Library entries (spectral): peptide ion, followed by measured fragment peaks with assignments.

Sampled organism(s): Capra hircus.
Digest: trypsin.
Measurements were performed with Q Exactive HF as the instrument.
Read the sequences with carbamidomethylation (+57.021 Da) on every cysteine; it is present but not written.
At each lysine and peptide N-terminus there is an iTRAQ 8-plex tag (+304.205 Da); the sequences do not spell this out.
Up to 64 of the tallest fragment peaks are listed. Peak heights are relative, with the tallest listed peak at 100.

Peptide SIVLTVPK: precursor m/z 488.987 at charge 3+
  102.055 ... 3
  129.102 ... 7
  130.086 ... 3
  139.087 ... 3
  141.091 ... 9
  141.105 ... 3
  143.106 ... 2
  145.101 ... 10
  147.110 ... 16
  149.117 ... 5
  153.108 ... 3
  155.118 ... 2
  159.104 ... 3
  163.112 ... 4
  165.118 ... 3
  173.128 ... 9
  185.092 ... 11
  185.165 ... 5
  197.128 ... 16 int. VP
  199.099 ... 4
  201.105 ... 4
  201.182 ... 22
  203.183 ... 20
  205.191 ... 9
  213.116 ... 5
  213.161 ... 3
  215.120 ... 5
  219.192 ... 19
  221.195 ... 20
  223.201 ... 9
  227.413 ... 3
  227.435 ... 3
  231.126 ... 4
  244.163 ... 3
  274.687 ... 39 y2 2+
  282.174 ... 4
  284.180 ... 2
  296.198 ... 11
  302.701 ... 5
  305.208 ... 14 tag ion
  330.184 ... 3
  364.241 ... 3
  374.230 ... 19
  376.246 ... 4
  392.241 ... 59 b1
  400.760 ... 3
  451.314 ... 55 y1
  459.319 ... 3
  477.330 ... 17 a2
  487.314 ... 27 b2-H2O
  504.329 ... 5
  505.325 ... 100 b2
  508.334 ... 4
  530.360 ... 3 y2-H2O
  547.367 ... 5
  548.367 ... 92 y2
  576.403 ... 9 a3
  603.396 ... 5
  604.393 ... 94 b3
  689.483 ... 3 a4
  717.477 ... 23 b4
  774.511 ... 4
  800.513 ... 42 b5-H2O
  818.529 ... 5 b5
Conf.: 99%

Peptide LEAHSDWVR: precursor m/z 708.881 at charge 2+
  110.071 ... 39 imm. H
  139.086 ... 14
  141.093 ... 19
  141.105 ... 7
  143.109 ... 11
  145.100 ... 24
  147.108 ... 30
  149.117 ... 10
  158.091 ... 10 y1-NH3
  159.091 ... 13 imm. W
  159.105 ... 11
  163.111 ... 12
  165.117 ... 7
  175.119 ... 71 y1
  201.182 ... 52
  203.183 ... 40
  205.191 ... 17
  209.103 ... 12 int. AH
  219.192 ... 16
  221.195 ... 16
  223.201 ... 8
  227.428 ... 9
  257.162 ... 9 y2-NH3
  258.161 ... 10
  274.188 ... 11 y2
  304.225 ... 10
  305.208 ... 26
  338.149 ... 8
  340.124 ... 13 int. HSD
  378.223 ... 13 b4 2+
  390.299 ... 8 a1
  411.162 ... 11 int. AHSD
  418.295 ... 42 b1
  434.254 ... 8
  443.241 ... 12 y3-NH3
  451.309 ... 10
  460.267 ... 96 y3
  470.245 ... 16 b6-H2O 2+
  479.250 ... 37 b6 2+
  547.334 ... 33 b2
  558.284 ... 12
  575.290 ... 8 y4
  618.374 ... 18 b3
  653.293 ... 8
  662.327 ... 16 y5
  726.282 ... 6
  799.393 ... 18 y6
  839.382 ... 8
  870.421 ... 42 y7
  957.498 ... 15 b6
  981.466 ... 7 y8-H2O
  999.467 ... 41 y8
  1009.449 ... 13
  1094.542 ... 9
  1095.512 ... 6
  1112.549 ... 100
  1196.578 ... 7
  1198.582 ... 17
  1252.648 ... 9
  1256.639 ... 9
  1268.636 ... 9
  1270.645 ... 15
  1274.662 ... 12
  1276.648 ... 12
Conf.: 99%

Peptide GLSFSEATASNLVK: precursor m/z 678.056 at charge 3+
  102.055 ... 29 imm. E
  127.087 ... 4
  129.102 ... 5
  139.087 ... 7
  141.091 ... 9
  141.103 ... 4
  143.104 ... 6
  145.099 ... 18
  147.109 ... 15
  149.116 ... 7
  155.082 ... 15 int. AT-H2O
  173.092 ... 16 int. AT
  183.077 ... 7
  199.072 ... 14
  200.140 ... 9
  201.182 ... 31
  202.082 ... 16 int. SN
  203.184 ... 21
  205.191 ... 14
  215.122 ... 6
  217.078 ... 12
  219.192 ... 30
  221.195 ... 19
  223.201 ... 12
  233.132 ... 5
  242.113 ... 6
  266.114 ... 7
  284.124 ... 4
  304.130 ... 10
  305.208 ... 15
  315.167 ... 7 int. SNL
  332.205 ... 6
  346.207 ... 10
  362.230 ... 26 b1
  371.156 ... 5
  389.722 ... 18
  398.728 ... 6
  440.248 ... 4
  447.320 ... 14 a2
  450.312 ... 4
  451.314 ... 100 y1
  454.244 ... 19
  475.315 ... 44 b2
  534.352 ... 4 a3
  540.287 ... 13
  544.337 ... 27 b3-H2O
  549.290 ... 7
  550.383 ... 67 y2
  561.808 ... 6
  562.347 ... 43 b3
  663.472 ... 12 y3
  681.422 ... 11 a4
  691.405 ... 14 b4-H2O
  709.415 ... 37 b4
  777.516 ... 7 y4
  778.433 ... 30 b5-H2O
  796.448 ... 30 b5
  864.544 ... 9 y5
  897.495 ... 8 a6
  907.480 ... 10 b6-H2O
  925.490 ... 52 b6
  996.527 ... 29 b7
  1079.567 ... 16 b8-H2O
  1097.578 ... 6 b8
Conf.: 99%

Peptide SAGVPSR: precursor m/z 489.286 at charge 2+
  110.071 ... 2
  112.087 ... 8 imm. R-NH3
  129.103 ... 3 int. GV-CO
  139.087 ... 4
  141.092 ... 5
  145.101 ... 5
  147.109 ... 7
  149.117 ... 3
  157.096 ... 6 int. GV
  158.093 ... 8 y1-NH3
  159.103 ... 6
  163.111 ... 5
  165.118 ... 2
  175.119 ... 38 y1
  185.092 ... 9 int. PS
  201.182 ... 13
  202.119 ... 7
  203.184 ... 15
  205.190 ... 6
  216.098 ... 8
  219.193 ... 4
  221.194 ... 5
  245.124 ... 14 y2-NH3
  262.151 ... 3 y2
  287.173 ... 4
  299.171 ... 5
  300.113 ... 3
  324.168 ... 5
  341.194 ... 4 y3-H2O
  342.177 ... 59 y3-NH3
  359.204 ... 25 y3
  364.247 ... 3 a1
  374.235 ... 8
  392.241 ... 11 b1
  407.721 ... 3
  435.284 ... 2 a2
  445.268 ... 4 b2-H2O
  458.272 ... 3 y4
  463.277 ... 6 b2
  473.266 ... 3
  477.273 ... 3
  480.281 ... 9 prec-H2O 2+
  502.289 ... 3 b3-H2O
  515.292 ... 14 y5
  520.299 ... 38 b3
  586.331 ... 19 y6
  591.373 ... 12 a4
  619.369 ... 19 b4
  643.354 ... 3
  655.353 ... 8
  656.341 ... 3
  673.363 ... 100
  729.374 ... 2
  755.373 ... 3
  757.374 ... 5
  759.388 ... 5
  811.441 ... 4
  813.446 ... 8
  817.452 ... 7
  819.471 ... 3
  829.452 ... 14
  831.459 ... 27
  835.467 ... 24
  837.473 ... 10
Conf.: 99%